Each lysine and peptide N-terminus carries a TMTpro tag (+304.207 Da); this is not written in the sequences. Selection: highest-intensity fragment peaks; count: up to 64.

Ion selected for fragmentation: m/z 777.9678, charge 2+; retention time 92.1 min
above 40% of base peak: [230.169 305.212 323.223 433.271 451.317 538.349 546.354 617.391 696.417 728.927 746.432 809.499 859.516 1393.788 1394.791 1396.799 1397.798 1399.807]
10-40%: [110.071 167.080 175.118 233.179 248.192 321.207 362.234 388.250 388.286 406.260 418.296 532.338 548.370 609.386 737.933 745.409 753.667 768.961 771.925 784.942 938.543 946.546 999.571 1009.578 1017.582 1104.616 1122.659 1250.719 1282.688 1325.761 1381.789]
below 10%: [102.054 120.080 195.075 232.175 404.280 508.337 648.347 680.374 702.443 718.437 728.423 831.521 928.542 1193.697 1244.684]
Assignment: GALAEISASK
Estimated confidence: high
Other possibilities: n/a
Formula: C56[13C]14H121N13[15N]4O21
Calculated monoisotopic mass: 1553.9274 Da
Precursor mass error: -4.1 ppm
Backbone bonds with an ion: 9 of 9
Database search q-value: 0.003
Observed mass: 1553.921 Da
Termini: one end was not made by the enzyme
Peaks accounted for: imm. E (102.054); tag ion (305.212); b1 (362.234); b2 (433.271); y1 (451.317); y2 (538.349); b3 (546.354); y3 (609.386); b4 (617.391); y4 (696.417); a5 (718.437); b5-H2O (728.423); b5 (746.432); prec-H2O++ (768.961); y5 (809.499); a6 (831.521); b6 (859.516); b7-H2O (928.542); y6 (938.543); b7 (946.546); b8-H2O (999.571); y7 (1009.578); b8 (1017.582); b9 (1104.616); y8 (1122.659); y9 (1193.697)

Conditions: The sample: fraction: 7. Proteolysis was carried out with trypsin. MS/MS fragmentation: HCD.